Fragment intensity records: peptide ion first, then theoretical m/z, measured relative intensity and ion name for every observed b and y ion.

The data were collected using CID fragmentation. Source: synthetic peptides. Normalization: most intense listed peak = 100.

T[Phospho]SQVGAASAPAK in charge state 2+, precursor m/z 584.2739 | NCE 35
218.150; 2 "y2",
269.053; 4 "b2",
315.203; 60 "y3",
386.240; 49 "y4",
397.112; 33 "b3",
450.251; 14 "y10(2+)",
473.272; 45 "y5",
496.180; 47 "b4",
544.309; 72 "y6",
553.202; 8 "b5",
615.346; 18 "y7",
624.239; 33 "b6",
672.367; 100 "y8",
695.276; 20 "b7",
771.436; 61 "y9",
782.308; 16 "b8",
853.345; 25 "b9",
899.495; 6 "y10",
986.527; 2 "y11",
1021.435; 5 "b11"

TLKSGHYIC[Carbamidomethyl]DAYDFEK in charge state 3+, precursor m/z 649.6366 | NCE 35
215.139; 4 "b2",
244.147; 2 "b5(2+)",
276.155; 3 "y2",
312.677; 4 "b6(2+)",
343.234; 4 "b3",
386.679; 2 "y6(2+)",
394.208; 14 "b7(2+)",
423.224; 13 "y3",
430.266; 3 "b4",
450.751; 16 "b8(2+)",
487.287; 4 "b5",
524.208; 8 "y8(2+)",
530.766; 11 "b9(2+)",
538.251; 7 "y4",
580.750; 5 "y9(2+)",
588.279; 15 "b10(2+)",
623.798; 9 "b11(2+)",
624.346; 23 "b6",
662.282; 4 "y10(2+)",
701.314; 13 "y5",
705.330; 5 "b12(2+)",
730.811; 4 "y11(2+)",
759.322; 5 "y12(2+)",
762.843; 26 "b13(2+)",
772.351; 16 "y6",
787.410; 9 "b7",
802.838; 39 "y13(2+)",
836.377; 7 "b14(2+)",
866.885; 100 "y14(2+)",
887.378; 26 "y7",
900.494; 9 "b8",
923.427; 4 "y15(2+)",
1047.409; 44 "y8",
1160.493; 11 "y9",
1323.556; 2 "y10"

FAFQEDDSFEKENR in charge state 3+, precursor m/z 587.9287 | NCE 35
219.113; 9 "b2",
289.162; 2 "y2",
366.181; 2 "b3",
455.225; 5 "y7(2+)",
494.240; 2 "b4",
512.738; 3 "y8(2+)",
570.252; 10 "y9(2+)",
623.282; 1 "b5",
634.773; 17 "y10(2+)",
698.802; 23 "y11(2+)",
737.312; 1 "b12(2+)",
772.337; 100 "y12(2+)",
807.855; 16 "y13(2+)",
853.336; 1 "b7"

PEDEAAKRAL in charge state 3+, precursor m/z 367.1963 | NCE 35
227.103; 14 "b2",
244.171; 3 "y4(2+)",
279.690; 12 "y5(2+)",
315.208; 74 "y6(2+)",
342.130; 36 "b3",
359.240; 16 "y3",
371.174; 16 "b7(2+)",
379.730; 43 "y7(2+)",
437.243; 71 "y8(2+)",
449.225; 1 "b8(2+)",
471.172; 22 "b4",
484.743; 4 "b9(2+)",
487.335; 16 "y4",
501.764; 100 "y9(2+)",
542.209; 7 "b5",
558.372; 9 "y5",
629.409; 1 "y6"

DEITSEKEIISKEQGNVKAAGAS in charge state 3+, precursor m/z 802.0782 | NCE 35
245.077; 6 "b2",
252.642; 2 "y6(2+)",
302.177; 2 "y7(2+)",
305.146; 2 "y4",
358.161; 6 "b3",
359.198; 2 "y8(2+)",
376.183; 2 "y5",
387.709; 3 "y9(2+)",
451.738; 2 "y10(2+)",
459.209; 10 "b4",
466.714; 2 "b8(2+)",
504.278; 14 "y6",
516.259; 4 "y11(2+)",
523.256; 2 "b9(2+)",
546.241; 3 "b5",
580.307; 9 "y12(2+)",
603.346; 13 "y7",
623.823; 12 "y13(2+)",
675.283; 10 "b6",
680.365; 15 "y14(2+)",
687.362; 10 "b12(2+)",
717.389; 15 "y8",
736.907; 14 "y15(2+)",
751.883; 18 "b13(2+)",
774.410; 100 "y9",
815.912; 6 "b14(2+)",
844.423; 7 "b15(2+)",
865.476; 24 "y17(2+)",
901.444; 11 "b16(2+)",
902.469; 14 "y10",
929.997; 10 "y18(2+)",
932.421; 13 "b8",
950.979; 20 "b17(2+)",
973.513; 34 "y19(2+)",
1015.026; 25 "b18(2+)",
1024.037; 60 "y20(2+)",
1031.512; 24 "y11",
1045.505; 28 "b9",
1050.545; 16 "b19(2+)",
1080.579; 15 "y21(2+)",
1086.063; 15 "b20(2+)",
1114.574; 12 "b21(2+)",
1145.100; 4 "y22(2+)",
1150.092; 4 "b22(2+)",
1158.589; 27 "b10",
1159.607; 16 "y12",
1245.621; 9 "b11",
1246.639; 11 "y13",
1359.723; 2 "y14",
1373.716; 4 "b12",
1502.758; 1 "b13"

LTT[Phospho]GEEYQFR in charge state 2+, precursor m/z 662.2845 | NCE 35
215.139; 8 "b2",
322.187; 16 "y2",
371.680; 2 "y5(2+)",
396.153; 15 "b3",
450.246; 25 "y3",
453.174; 2 "b4",
555.219; 2 "y8(2+)",
582.217; 20 "b5",
605.742; 16 "y9(2+)",
613.309; 100 "y4",
711.260; 10 "b6",
742.352; 58 "y5",
871.394; 10 "y6",
874.323; 3 "b7",
928.416; 52 "y7",
1002.382; 4 "b8",
1109.430; 15 "y8",
1149.450; 1 "b9"